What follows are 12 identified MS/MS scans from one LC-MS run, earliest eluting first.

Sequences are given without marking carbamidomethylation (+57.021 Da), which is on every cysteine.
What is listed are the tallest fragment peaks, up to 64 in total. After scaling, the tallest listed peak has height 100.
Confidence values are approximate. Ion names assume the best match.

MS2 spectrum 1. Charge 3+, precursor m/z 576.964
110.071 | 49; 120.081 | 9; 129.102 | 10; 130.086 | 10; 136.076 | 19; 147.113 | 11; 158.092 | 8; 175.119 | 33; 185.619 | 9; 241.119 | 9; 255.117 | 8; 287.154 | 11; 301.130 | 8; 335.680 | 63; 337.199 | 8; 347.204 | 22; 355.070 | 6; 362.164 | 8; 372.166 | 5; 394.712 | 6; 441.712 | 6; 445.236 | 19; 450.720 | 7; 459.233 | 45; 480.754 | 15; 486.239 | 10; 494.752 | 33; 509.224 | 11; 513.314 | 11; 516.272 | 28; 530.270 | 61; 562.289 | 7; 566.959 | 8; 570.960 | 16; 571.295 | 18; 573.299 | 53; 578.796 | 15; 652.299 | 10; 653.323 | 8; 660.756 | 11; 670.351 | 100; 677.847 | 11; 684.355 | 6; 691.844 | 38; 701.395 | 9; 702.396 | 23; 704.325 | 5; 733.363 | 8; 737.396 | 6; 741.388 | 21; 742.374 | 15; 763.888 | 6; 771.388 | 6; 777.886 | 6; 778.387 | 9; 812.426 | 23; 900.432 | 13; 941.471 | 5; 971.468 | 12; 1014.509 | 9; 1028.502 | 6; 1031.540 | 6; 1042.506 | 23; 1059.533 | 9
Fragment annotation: y1 = 175.119, y3 = 347.204, y5 = 573.299, y5++ = 287.154, y6 = 670.351, y6++ = 335.680, y7 = 741.388, y8 = 812.426, y9 = 941.471, y10 = 1028.502, b3++ = 185.619, b7++ = 394.712, b8++ = 459.233, b9++ = 494.752, b10 = 1059.533, b10++ = 530.270, b11++ = 578.796, b13++ = 691.844, b14++ = 742.374, b15++ = 777.886, y1-NH3 = 158.092, y6-NH3 = 653.323, b6-NH3 = 684.355, b7-NH3 = 771.388, b8-NH3 = 900.432, b8-NH3++ = 450.720, b9-NH3 = 971.468, b9-NH3++ = 486.239, b10-NH3 = 1042.506, b14-H2O++ = 733.363, a10 = 1031.540, parent-H2O+++ = 570.960, imm F = 120.081, parent-H2O+++ 13C = 571.295, b15++ 13C = 778.387
Possible peptides:
1) GRRPSFSEAAPPETAR	99%

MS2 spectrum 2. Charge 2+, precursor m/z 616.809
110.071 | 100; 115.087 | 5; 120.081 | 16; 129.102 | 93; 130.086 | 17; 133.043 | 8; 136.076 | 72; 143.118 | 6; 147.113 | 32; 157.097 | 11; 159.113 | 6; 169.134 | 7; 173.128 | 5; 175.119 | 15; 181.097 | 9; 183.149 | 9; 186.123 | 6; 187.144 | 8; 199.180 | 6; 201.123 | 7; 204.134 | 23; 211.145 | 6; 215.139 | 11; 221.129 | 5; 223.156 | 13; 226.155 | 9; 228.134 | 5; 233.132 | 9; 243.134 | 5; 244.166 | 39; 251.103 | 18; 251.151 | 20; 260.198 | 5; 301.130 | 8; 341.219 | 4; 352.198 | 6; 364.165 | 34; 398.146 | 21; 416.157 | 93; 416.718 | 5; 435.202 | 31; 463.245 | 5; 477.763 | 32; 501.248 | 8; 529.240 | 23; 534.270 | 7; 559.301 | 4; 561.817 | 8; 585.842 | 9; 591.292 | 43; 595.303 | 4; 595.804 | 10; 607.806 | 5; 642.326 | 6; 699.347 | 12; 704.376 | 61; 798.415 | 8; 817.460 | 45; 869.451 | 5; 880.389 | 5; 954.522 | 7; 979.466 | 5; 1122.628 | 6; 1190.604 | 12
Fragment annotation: y1 = 147.113, y2 = 204.134, y3 = 364.165, y4 = 435.202, y5 = 534.270, y6 = 591.292, y7 = 704.376, y8 = 817.460, y9 = 954.522, y9++ = 477.763, y10++ = 559.301, b3 = 416.157, b4 = 529.240, b5 = 642.326, b6 = 699.347, b7 = 798.415, b8 = 869.451, y1-H2O = 129.102, y1-NH3 = 130.086, y2-H2O = 186.123, b3-H2O = 398.146, a2 = 251.103, a4 = 501.248, parent-H2O++ = 607.806, GV internal = 157.097, HL-CO internal = 223.156, GVA internal = 228.134, HL internal = 251.151, YH internal = 301.130, LGVA internal = 341.219, imm H = 110.071, imm C(cam) = 133.043, imm Y = 136.076
Possible peptides:
1) DYHLLGVACGK	99%

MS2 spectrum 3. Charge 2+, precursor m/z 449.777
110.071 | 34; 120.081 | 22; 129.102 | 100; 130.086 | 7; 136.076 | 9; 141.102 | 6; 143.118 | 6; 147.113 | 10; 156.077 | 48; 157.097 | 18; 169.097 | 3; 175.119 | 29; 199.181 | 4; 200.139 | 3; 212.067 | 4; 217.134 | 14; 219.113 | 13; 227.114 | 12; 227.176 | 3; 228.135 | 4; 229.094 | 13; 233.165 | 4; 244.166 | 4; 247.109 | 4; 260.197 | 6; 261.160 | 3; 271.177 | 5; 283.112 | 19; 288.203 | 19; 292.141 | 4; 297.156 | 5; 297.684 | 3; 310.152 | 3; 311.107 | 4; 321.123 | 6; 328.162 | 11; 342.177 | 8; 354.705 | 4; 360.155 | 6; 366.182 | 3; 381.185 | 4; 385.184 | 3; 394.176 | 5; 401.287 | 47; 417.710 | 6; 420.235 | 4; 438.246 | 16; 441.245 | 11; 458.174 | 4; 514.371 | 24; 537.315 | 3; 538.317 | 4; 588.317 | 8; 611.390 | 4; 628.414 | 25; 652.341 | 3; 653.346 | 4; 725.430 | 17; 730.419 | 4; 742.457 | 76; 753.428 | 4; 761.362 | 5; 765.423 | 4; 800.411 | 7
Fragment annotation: y1 = 175.119, y2 = 288.203, y3 = 401.287, y4 = 514.371, y5 = 628.414, y6 = 742.457, b2 = 157.097, b4 = 385.184, y2-NH3 = 271.177, y5-NH3 = 611.390, y6-NH3 = 725.430, a2 = 129.102, IL-CO internal = 199.181, NI-CO internal = 200.139, IL internal = 227.176, NI internal = 228.135, NN internal = 229.094, VNN internal = 328.162, NNI internal = 342.177, VNNI internal = 441.245
Possible peptides:
1) GVNNILIR	99%

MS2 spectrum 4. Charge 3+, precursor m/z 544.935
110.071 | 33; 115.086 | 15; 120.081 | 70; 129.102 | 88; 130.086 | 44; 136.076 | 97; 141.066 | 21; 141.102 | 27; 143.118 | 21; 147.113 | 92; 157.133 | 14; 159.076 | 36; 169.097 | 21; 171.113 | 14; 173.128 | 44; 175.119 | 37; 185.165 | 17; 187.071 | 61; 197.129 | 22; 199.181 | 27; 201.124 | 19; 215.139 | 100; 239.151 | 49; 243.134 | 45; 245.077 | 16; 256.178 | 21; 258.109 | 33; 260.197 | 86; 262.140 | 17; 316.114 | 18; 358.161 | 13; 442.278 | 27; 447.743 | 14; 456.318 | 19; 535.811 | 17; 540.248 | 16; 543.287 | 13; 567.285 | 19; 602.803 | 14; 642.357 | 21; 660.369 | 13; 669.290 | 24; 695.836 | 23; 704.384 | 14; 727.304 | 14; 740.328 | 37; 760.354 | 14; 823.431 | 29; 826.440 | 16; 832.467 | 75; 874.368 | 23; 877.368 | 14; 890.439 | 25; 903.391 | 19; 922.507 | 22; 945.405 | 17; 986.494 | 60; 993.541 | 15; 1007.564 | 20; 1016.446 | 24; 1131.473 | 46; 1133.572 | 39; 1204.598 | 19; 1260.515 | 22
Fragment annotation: y1 = 147.113, y2 = 260.197, y5 = 660.369, y6 = 823.431, y7 = 986.494, y8 = 1133.572, y8++ = 567.285, y9 = 1204.598, y9++ = 602.803, y11++ = 695.836, y12++ = 760.354, b2 = 243.134, b3 = 358.161, y1-H2O = 129.102, y1-NH3 = 130.086, y5-H2O = 642.357, a2 = 215.139, DAA internal = 258.109, EDA internal = 316.114, imm F = 120.081, imm Y = 136.076
Possible peptides:
1) LEDAAFYYREDLK	99%

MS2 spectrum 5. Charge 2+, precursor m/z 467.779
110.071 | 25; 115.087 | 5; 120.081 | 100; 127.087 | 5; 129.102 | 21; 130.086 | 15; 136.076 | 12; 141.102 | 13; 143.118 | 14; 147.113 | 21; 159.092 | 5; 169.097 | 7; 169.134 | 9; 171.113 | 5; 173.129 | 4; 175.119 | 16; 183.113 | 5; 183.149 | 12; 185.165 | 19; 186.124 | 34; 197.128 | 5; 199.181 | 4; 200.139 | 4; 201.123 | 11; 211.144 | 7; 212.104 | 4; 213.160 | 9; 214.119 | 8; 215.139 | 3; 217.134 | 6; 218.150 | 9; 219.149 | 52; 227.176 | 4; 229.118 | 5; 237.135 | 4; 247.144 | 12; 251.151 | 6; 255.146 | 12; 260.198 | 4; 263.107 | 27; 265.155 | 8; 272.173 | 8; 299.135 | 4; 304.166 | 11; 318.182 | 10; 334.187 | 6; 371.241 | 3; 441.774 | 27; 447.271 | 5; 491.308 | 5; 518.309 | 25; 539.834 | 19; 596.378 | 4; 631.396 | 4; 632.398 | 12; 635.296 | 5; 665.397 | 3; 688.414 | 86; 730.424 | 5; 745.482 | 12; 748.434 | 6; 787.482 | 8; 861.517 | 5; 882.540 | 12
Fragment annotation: y1 = 175.119, y2 = 272.173, y3 = 371.241, y4 = 518.309, y5 = 631.396, y6 = 688.414, y7 = 787.482, b2 = 247.144, b3 = 304.166, y2-NH3 = 255.146, a2 = 219.149, GI-CO internal = 143.118, VP-CO internal = 169.134, GI internal = 171.113, VP internal = 197.128, GIF internal = 318.182, imm F = 120.081
Possible peptides:
1) FVGIFVPR	99%

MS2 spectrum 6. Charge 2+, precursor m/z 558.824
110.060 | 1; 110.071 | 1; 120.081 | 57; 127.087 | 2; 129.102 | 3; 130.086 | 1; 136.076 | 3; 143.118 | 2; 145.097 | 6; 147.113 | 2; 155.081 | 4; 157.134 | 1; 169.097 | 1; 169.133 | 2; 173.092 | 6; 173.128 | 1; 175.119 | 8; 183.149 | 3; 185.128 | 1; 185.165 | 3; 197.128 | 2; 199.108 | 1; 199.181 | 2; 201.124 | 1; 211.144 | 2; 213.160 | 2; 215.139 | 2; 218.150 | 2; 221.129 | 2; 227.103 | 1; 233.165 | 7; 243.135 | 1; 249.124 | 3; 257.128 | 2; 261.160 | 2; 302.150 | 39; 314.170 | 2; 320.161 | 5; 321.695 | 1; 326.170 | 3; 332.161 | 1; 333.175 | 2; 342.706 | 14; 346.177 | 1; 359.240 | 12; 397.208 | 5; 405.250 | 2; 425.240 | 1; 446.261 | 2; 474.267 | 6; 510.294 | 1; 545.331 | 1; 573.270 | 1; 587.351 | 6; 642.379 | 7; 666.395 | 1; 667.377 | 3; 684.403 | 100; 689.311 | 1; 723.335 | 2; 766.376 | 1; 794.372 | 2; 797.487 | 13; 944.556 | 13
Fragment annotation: y1 = 175.119, y3 = 359.240, y4 = 474.267, y5 = 587.351, y6 = 684.403, y6++ = 342.706, y7 = 797.487, y8 = 944.556, b2 = 173.092, b3 = 320.161, y6-H2O = 666.395, y6-NH3 = 667.377, b2-H2O = 155.081, b3-H2O = 302.150, a2 = 145.097, AI-CO internal = 157.134, LP-CO internal = 183.149, AI internal = 185.128, LP internal = 211.144, TF-CO internal = 221.129, FL-CO internal = 233.165, TF internal = 249.124, FL internal = 261.160, PLD internal = 326.170, PLDA internal = 397.208, PLDAI internal = 510.294, imm F = 120.081
Possible peptides:
1) ATFLPLDAIR	99%

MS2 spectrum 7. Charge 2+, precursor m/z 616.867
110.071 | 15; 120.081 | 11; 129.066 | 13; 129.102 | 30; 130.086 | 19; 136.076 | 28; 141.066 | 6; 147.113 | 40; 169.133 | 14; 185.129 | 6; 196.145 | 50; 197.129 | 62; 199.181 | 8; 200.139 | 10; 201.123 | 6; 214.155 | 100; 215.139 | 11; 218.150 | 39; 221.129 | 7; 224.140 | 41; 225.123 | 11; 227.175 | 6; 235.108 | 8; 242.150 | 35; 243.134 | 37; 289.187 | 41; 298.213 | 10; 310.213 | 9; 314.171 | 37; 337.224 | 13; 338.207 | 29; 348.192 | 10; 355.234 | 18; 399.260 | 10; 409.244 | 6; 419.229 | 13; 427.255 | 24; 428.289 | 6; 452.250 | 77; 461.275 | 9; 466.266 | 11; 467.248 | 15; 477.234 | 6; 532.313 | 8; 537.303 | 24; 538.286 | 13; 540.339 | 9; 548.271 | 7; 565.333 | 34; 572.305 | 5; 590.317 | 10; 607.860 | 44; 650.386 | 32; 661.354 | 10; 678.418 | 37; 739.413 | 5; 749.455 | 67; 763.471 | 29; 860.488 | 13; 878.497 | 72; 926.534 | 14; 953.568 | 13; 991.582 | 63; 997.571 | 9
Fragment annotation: y1 = 147.113, y2 = 218.150, y3 = 289.187, y4 = 452.250, y5 = 565.333, y6 = 678.418, y7 = 749.455, y8 = 878.497, y9 = 991.582, b2 = 242.150, b3 = 355.234, y1-H2O = 129.102, y1-NH3 = 130.086, y2-H2O = 200.139, y2-NH3 = 201.123, y8-H2O = 860.488, b2-H2O = 224.140, b2-NH3 = 225.123, b3-H2O = 337.224, b3-NH3 = 338.207, b4-H2O = 466.266, b4-NH3 = 467.248, b5-H2O = 537.303, b5-NH3 = 538.286, b6-H2O = 650.386, b7-H2O = 763.471, b8-H2O = 926.534, b9-H2O = 997.571, a2 = 214.155, parent-H2O++ = 607.860, AL internal = 185.129, LL-CO internal = 199.181, LE-CO internal = 215.139, LL internal = 227.175, YA internal = 235.108, LE internal = 243.134, ALI internal = 298.213, LEA internal = 314.171, IYA internal = 348.192, IYAA internal = 419.229, LLEA internal = 427.255, ALIY internal = 461.275, imm Y = 136.076
Possible peptides:
1) QLLEALIYAAK	99%

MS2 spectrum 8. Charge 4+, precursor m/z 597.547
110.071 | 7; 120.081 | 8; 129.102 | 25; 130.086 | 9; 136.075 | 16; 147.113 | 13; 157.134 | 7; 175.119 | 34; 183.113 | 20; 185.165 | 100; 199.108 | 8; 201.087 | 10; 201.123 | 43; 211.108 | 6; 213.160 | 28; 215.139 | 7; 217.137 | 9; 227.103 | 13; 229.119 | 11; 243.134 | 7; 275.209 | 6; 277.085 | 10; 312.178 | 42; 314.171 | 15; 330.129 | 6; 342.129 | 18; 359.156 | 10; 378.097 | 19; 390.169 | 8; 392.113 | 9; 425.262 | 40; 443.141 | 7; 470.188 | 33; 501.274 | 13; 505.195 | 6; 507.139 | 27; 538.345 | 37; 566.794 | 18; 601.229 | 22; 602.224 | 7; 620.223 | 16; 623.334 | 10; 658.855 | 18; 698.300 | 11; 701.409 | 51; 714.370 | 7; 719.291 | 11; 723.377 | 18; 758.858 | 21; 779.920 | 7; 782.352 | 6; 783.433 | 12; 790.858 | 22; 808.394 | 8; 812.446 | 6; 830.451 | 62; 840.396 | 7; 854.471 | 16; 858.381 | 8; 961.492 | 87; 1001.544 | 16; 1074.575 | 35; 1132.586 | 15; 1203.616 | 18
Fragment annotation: y1 = 147.113, y2 = 275.209, y6 = 783.433, y7 = 854.471, y8 = 1001.544, y8++ = 501.274, y9 = 1132.586, y9++ = 566.794, y10++ = 623.334, y11++ = 658.855, y12++ = 723.377, y13++ = 779.920, b2 = 229.119, b6 = 698.300, y1-H2O = 129.102, y1-NH3 = 130.086, y12-H2O++ = 714.370, b2-H2O = 211.108, a2 = 201.123, LEA internal = 314.171, PED internal = 342.129, PEDQ internal = 470.188, PEDQM internal = 601.229, imm H = 110.071, imm F = 120.081
Possible peptides:
1) EVPEDQMLEAIMFAHEEIKK	99%
Looks chimeric with: IVDDM[+15.9949]ELMEYLIHR/3 at m/z 598.29, with y1 = 175.119, b2 = 213.160, y2 = 312.178, y3 = 425.262, y4 = 538.345, y5 = 701.409, b6 = 719.291, y6 = 830.451, y7 = 961.492, y8 = 1074.575, y9 = 1203.616

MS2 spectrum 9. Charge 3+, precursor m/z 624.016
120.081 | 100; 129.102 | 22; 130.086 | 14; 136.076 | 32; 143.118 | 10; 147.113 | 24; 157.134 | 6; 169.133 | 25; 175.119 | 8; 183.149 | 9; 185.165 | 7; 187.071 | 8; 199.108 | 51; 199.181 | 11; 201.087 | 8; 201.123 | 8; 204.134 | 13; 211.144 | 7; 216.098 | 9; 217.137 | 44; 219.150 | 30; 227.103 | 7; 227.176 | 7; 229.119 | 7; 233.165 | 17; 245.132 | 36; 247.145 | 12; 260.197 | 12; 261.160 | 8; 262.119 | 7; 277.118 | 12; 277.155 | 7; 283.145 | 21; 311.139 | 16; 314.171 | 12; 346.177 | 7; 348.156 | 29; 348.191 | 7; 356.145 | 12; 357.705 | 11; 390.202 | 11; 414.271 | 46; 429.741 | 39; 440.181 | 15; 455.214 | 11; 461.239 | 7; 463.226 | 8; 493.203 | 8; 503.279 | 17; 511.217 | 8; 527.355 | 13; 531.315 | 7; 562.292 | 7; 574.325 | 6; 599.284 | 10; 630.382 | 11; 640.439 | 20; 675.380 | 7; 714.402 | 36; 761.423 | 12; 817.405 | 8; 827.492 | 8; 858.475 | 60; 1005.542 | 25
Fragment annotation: y1 = 147.113, y2 = 204.134, y4 = 414.271, y5 = 527.355, y6 = 640.439, b2 = 261.160, b3 = 390.202, b5 = 574.325, b7 = 817.405, y1-H2O = 129.102, y1-NH3 = 130.086, y14-H2O++ = 675.380, a2 = 233.165, ELA internal = 314.171, imm F = 120.081
Possible peptides:
1) FIELAQDAADGVILPIGK	99%

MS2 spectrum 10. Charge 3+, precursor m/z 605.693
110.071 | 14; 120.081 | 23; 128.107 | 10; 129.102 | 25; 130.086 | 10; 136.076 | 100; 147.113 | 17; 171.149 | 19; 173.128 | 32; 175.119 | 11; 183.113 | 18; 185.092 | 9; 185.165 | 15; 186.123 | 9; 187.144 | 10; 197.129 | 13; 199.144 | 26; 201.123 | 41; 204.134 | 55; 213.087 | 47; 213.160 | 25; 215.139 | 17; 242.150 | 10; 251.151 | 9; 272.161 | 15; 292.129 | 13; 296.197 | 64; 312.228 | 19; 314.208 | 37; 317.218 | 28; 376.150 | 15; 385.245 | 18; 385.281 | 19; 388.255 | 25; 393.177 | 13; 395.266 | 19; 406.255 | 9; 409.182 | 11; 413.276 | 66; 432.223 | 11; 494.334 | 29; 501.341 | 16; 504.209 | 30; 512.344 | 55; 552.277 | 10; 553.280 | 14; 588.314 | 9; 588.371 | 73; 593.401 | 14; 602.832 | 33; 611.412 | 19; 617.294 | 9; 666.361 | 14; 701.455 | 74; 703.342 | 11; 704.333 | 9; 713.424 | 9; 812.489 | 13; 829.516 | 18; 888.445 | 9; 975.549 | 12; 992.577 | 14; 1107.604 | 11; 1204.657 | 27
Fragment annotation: y1 = 147.113, y2 = 204.134, y3 = 317.218, y4 = 388.255, y5 = 501.341, y6 = 588.371, y7 = 701.455, y8 = 829.516, y9 = 992.577, y10 = 1107.604, y11 = 1204.657, y11++ = 602.832, b2 = 201.123, b3 = 314.208, b4 = 413.276, b5 = 512.344, b6 = 611.412, y1-H2O = 129.102, y1-NH3 = 130.086, y2-H2O = 186.123, y8-NH3 = 812.489, y8-H2O++ = 406.255, y9-NH3 = 975.549, b2-H2O = 183.113, b3-H2O = 296.197, b4-H2O = 395.266, b5-H2O = 494.334, b6-H2O = 593.401, a2 = 173.128, a4 = 385.281, VV-CO internal = 171.149, PD-CO internal = 185.092, LV-CO internal = 185.165, TL-CO internal = 187.144, VP internal = 197.129, VV internal = 199.144, PD internal = 213.087, LV internal = 213.160, TL internal = 215.139, QL internal = 242.150, SLA internal = 272.161, YQ internal = 292.129, LVV internal = 312.228, PDY internal = 376.150, LSLA internal = 385.245, PDYQ internal = 504.209, PDYQL internal = 617.294, imm Y = 136.076
Possible peptides:
1) VTLVVVPDYQLSLAIGK	99%

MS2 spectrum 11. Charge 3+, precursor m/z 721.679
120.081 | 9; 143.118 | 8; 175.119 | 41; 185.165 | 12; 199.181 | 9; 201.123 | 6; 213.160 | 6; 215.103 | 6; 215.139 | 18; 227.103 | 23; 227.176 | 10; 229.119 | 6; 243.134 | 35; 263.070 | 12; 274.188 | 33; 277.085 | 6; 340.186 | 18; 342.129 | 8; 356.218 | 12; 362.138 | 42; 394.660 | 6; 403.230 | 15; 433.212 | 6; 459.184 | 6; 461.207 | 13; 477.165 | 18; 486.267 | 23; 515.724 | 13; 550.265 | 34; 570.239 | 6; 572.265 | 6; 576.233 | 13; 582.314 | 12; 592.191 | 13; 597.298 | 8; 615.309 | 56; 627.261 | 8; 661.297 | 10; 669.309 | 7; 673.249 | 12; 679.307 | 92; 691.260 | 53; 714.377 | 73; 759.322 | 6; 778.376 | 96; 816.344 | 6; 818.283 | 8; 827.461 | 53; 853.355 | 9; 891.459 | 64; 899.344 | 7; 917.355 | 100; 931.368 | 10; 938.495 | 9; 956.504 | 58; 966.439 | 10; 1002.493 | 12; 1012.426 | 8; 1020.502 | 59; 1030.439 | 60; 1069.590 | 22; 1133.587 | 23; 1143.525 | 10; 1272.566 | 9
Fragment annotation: y1 = 175.119, y2 = 274.188, y3 = 403.230, y4 = 550.265, y5 = 679.307, y6 = 778.376, y7 = 891.459, y8 = 1020.502, y9 = 1133.587, b2 = 215.103, b3 = 362.138, b4 = 461.207, b5 = 576.233, b6 = 691.260, b8 = 917.355, b9 = 1030.439, b10 = 1143.525, b11 = 1272.566, y4-CH4SO = 486.267, y5-CH4SO = 615.309, y5-H2O = 661.297, y6-CH4SO = 714.377, y7-CH4SO = 827.461, y8-CH4SO = 956.504, y8-H2O = 1002.493, y9-CH4SO = 1069.590, b6-CH4SO = 627.261, b6-H2O = 673.249, b8-CH4SO = 853.355, b8-H2O = 899.344, b9-CH4SO = 966.439, b9-H2O = 1012.426, a4 = 433.212, LV-CO internal = 185.165, LL-CO internal = 199.181, VE-CO internal = 201.123, LV internal = 213.160, EL-CO internal = 215.139, PE internal = 227.103, LL internal = 227.176, VE internal = 229.119, EL internal = 243.134, DM[+15.9949] internal = 263.070, EM[+15.9949] internal = 277.085, PEL internal = 340.186, DPE internal = 342.129, ELL internal = 356.218, DM[+15.9949]VD internal = 477.165, PELLE internal = 582.314
Possible peptides:
1) VDM[+15.9949]VDDPELLELVEM[+15.9949]EVR	99%

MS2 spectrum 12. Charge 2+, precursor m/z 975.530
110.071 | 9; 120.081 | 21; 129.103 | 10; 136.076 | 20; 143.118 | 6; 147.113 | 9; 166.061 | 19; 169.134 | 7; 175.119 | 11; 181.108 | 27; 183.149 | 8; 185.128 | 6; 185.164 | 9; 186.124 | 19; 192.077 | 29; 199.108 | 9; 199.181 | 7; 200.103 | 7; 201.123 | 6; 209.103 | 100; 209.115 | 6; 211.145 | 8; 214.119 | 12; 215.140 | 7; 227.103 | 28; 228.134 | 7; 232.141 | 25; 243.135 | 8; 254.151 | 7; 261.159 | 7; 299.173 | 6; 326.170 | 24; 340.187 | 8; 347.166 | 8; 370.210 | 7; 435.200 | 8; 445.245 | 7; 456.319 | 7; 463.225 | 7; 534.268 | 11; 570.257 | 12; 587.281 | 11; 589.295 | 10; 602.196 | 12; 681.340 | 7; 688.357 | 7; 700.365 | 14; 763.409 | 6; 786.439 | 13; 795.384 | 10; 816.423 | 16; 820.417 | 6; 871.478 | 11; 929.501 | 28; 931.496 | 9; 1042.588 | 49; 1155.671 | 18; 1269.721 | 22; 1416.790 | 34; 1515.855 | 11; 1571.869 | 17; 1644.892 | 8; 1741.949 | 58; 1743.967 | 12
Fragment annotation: y1 = 175.119, y2 = 232.141, y3 = 347.166, y5 = 589.295, y6 = 688.357, y7 = 816.423, y8 = 929.501, y9 = 1042.588, y10 = 1155.671, y11 = 1269.721, y12 = 1416.790, y13 = 1515.855, y14 = 1644.892, y15 = 1741.949, y15++ = 871.478, b2 = 209.103, b4 = 435.200, b5 = 534.268, b6 = 681.340, b7 = 795.384, y16-NH3++ = 931.496, a2 = 181.108, PE-CO internal = 199.108, LE-CO internal = 215.140, PE internal = 227.103, NI internal = 228.134, LE internal = 243.135, PEV internal = 326.170, PEVFN internal = 587.281, PEVFNI internal = 700.365, imm H = 110.071, imm F = 120.081
Possible peptides:
1) AHPEVFNILLQVLEDGR	99%

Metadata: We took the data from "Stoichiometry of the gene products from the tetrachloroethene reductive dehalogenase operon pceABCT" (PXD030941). The biological source of the sample is Dehalobacter restrictus. Enzyme: trypsin. These are HCD spectra acquired on Orbitrap Exploris 480.